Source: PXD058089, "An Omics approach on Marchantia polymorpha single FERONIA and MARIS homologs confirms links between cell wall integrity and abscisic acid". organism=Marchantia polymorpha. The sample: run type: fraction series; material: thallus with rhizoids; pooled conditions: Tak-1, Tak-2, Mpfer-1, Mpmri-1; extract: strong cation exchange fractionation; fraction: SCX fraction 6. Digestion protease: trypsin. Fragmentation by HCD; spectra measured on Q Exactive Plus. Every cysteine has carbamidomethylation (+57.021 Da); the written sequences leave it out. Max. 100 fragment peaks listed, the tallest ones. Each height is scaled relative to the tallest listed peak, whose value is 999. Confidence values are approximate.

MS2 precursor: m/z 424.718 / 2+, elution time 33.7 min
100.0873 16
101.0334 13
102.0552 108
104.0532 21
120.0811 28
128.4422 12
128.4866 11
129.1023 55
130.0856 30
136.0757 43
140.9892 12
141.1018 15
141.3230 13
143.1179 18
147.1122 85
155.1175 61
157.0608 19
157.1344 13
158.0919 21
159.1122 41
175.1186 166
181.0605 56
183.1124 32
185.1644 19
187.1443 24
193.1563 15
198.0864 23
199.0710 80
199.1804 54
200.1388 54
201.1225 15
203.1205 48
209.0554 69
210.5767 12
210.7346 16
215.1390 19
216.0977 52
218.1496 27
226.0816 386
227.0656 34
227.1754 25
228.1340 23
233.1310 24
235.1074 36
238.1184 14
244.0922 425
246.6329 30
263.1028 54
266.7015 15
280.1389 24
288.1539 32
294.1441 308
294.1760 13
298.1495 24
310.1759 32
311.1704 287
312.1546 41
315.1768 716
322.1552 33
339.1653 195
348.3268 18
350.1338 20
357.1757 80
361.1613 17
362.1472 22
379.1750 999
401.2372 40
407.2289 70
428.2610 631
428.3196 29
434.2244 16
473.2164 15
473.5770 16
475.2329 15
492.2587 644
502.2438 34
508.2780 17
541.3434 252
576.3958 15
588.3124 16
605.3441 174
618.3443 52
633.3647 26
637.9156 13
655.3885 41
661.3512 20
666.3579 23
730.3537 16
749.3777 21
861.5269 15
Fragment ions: [(175.1186, "y1 +R"), (322.1552, "y2 +M(ox)"), (379.1750, "y3 +G"), (492.2587, "y4 +L"), (246.6329, "y4^2+"), (605.3441, "y5 +I"), (244.0922, "b2 +EN"), (357.1757, "b3 +I"), (158.0919, "y1-NH3"), (315.1768, "y3-CH4SO"), (361.1613, "y3-H2O"), (362.1472, "y3-NH3"), (428.2610, "y4-CH4SO"), (475.2329, "y4-NH3"), (238.1184, "y4-NH3^2+"), (541.3434, "y5-CH4SO"), (588.3124, "y5-NH3"), (655.3885, "y6-CH4SO"), (226.0816, "b2-H2O"), (227.0656, "b2-NH3"), (339.1653, "b3-H2O"), (102.0552, "a1"), (216.0977, "a2"), (199.1804, "int(IL-CO)"), (200.1388, "int(NI-CO)"), (227.1754, "int(IL)"), (228.1340, "int(NI)"), (104.0532, "immonium M")]
Interpretation: ENILGM(ox)R (confident)
Modified residues: oxidation on M6
Elemental formula: C34H61N11O12S
Monoisotopic mass: 847.4222 Da
Backbone bonds with an ion: 5 of 6
Precursor neutral mass: 847.421 Da
Order taken from the database: E1-N2